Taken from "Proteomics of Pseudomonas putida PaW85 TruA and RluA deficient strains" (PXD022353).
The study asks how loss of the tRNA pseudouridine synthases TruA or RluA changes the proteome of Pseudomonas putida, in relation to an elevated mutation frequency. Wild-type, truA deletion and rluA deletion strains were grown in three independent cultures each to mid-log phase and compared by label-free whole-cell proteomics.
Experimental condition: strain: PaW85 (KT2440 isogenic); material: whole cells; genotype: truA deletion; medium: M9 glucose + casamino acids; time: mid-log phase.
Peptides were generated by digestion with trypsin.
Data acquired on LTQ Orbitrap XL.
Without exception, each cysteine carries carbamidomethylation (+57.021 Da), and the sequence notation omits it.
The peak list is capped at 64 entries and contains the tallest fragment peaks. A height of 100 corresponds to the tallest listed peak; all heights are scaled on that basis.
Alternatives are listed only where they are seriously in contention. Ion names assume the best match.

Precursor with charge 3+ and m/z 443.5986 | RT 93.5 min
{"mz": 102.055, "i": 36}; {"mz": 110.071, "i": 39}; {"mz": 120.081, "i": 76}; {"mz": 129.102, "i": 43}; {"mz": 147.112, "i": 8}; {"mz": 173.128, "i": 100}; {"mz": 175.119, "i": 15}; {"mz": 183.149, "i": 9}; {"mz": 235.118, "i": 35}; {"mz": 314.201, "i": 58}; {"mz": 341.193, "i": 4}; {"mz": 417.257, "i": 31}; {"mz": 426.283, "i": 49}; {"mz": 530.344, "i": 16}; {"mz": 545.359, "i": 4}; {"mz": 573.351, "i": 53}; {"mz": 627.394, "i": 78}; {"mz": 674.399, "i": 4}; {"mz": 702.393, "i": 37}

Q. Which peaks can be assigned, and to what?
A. y1 +R at 175.119; y3 +KN at 417.257; y4 +L at 530.344; y5 +P at 627.394; y5++ at 314.201; b4 at 426.283; b5 +F at 573.351; b6 +E at 702.393; a5 at 545.359; a6 at 674.399; E immonium at 102.055; F immonium at 120.081

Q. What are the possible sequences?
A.
* RGVLFEPLKNR - 0.99

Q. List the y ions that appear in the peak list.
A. y1, y3, y4 and y5.

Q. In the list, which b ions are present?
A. b4, b5 and b6.

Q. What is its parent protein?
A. Ornithine carbamoyltransferase (argF, Q88NX4), residues 33 to 43.

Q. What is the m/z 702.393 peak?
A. The ion at m/z 702.393 is b6, corresponding to the first 6 residues (RGVLFE), charge 1+.